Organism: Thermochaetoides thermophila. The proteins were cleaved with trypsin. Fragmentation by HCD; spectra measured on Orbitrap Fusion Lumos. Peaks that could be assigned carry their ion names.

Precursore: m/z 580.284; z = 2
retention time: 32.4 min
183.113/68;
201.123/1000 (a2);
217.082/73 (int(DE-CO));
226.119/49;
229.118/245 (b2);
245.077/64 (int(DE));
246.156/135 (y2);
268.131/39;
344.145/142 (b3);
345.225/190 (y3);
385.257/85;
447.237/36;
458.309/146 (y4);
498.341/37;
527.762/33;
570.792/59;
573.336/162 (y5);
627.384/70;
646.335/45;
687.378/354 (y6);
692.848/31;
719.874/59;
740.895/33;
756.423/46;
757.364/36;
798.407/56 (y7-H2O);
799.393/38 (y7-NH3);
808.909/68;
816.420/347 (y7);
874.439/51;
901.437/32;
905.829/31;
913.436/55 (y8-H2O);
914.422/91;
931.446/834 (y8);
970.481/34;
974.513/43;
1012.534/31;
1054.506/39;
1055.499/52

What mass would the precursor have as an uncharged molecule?
The m/z less the proton mass (1.00728), all multiplied by 2, is 1158.553 Da.

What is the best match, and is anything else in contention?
{"DLDENDIVAR": "99%"}

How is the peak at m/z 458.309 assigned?
mz=458.309; ion=y4; description=the last 4 residues (IVAR), charge 1+

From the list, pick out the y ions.
y2, y3, y4, y5, y6, y7 and y8.

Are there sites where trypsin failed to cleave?
Missed sites: 0.

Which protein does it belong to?
Putative actin binding protein (CTHT_0010480, G0S0L9, Chaetomium thermophilum), residues 123 to 132.